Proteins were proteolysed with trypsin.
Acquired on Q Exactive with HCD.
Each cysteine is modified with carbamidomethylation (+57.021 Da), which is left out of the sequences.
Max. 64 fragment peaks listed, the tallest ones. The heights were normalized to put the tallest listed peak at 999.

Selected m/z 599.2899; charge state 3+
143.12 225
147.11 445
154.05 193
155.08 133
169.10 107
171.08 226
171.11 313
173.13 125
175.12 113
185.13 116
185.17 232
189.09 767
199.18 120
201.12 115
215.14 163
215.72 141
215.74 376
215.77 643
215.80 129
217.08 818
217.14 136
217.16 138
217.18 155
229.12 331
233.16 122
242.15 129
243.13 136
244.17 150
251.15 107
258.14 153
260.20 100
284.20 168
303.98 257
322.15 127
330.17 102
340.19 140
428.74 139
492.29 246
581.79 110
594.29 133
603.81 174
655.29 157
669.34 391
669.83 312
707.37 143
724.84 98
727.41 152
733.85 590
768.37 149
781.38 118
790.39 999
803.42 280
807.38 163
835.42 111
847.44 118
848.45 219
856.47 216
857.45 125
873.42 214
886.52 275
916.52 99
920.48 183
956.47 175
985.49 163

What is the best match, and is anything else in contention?
SELEMVREDLSMTQK (almost certain)

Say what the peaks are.
y1 at 147.11; a2 at 189.09; b2 at 217.08; y2-NH3 at 258.14; b3 at 330.17; y5 at 594.29; y10++ at 603.81; y11++ at 669.34; y6 at 707.37; y12-H2O++ at 724.84; y12++ at 733.85; y13-H2O++ at 781.38; y13++ at 790.39; b8-H2O at 956.47